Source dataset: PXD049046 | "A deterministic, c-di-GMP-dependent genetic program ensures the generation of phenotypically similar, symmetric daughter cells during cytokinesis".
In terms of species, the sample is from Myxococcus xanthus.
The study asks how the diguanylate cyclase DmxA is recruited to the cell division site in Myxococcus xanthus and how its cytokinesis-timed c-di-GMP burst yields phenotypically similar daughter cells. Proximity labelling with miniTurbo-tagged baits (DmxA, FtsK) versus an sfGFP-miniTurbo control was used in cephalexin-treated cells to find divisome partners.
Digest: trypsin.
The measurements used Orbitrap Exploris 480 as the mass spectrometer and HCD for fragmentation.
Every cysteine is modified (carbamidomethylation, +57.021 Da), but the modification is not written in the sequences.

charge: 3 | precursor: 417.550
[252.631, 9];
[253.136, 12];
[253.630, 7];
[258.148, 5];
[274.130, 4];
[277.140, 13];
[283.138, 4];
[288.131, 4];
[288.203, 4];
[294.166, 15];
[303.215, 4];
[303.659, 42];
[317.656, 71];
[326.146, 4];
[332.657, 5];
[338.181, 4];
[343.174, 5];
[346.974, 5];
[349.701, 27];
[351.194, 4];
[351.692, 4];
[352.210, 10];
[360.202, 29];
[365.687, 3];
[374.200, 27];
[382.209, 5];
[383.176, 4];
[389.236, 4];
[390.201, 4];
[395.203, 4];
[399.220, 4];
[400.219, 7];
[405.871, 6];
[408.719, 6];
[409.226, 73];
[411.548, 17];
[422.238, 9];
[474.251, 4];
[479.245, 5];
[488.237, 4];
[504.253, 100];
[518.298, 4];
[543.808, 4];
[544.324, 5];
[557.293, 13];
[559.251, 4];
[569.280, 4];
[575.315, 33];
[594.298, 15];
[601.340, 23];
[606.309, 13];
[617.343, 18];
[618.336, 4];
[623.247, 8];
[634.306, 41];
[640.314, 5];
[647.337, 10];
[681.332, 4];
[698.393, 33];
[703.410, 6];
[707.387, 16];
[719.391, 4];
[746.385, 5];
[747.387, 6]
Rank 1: HRPNELSGGQR
Probability correct: 99%
Modifications: none; Explained intensity: 48%; Observed mass: 1249.628 Da; Order not shown by the fragments: P3-N4, S7-G8, G9-R11
Fragment assignments: 360.202 = y3, 504.253 = y5, 252.631 = y5++, 617.343 = y6, 746.385 = y7, 479.245 = y9++, 557.293 = y10++, 294.166 = b2, 253.136 = b4++, 634.306 = b5, 317.656 = b5++, 747.387 = b6, 374.200 = b6++, 343.174 = y3-NH3, 277.140 = b2-NH3, 488.237 = b4-NH3, 365.687 = b6-NH3++, 606.309 = a5, 411.548 = parent-H2O+++, 258.148 = LSG internal
Probable co-eluting peptide: KHETNAM[+15.9949]FQK, charge 3, m/z 417.20; its peaks: 395.203 = b3, 422.238 = y3, 569.280 = y4, 640.314 = y5, 681.332 = b6